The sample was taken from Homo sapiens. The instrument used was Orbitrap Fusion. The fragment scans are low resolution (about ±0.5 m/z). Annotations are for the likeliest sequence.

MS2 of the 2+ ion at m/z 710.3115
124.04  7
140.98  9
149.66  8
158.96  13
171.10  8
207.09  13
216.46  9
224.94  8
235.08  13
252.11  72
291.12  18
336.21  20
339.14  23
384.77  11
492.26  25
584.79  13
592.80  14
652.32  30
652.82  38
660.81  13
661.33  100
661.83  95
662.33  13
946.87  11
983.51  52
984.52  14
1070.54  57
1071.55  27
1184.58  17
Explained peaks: nothing assigned
Proposed sequence: none found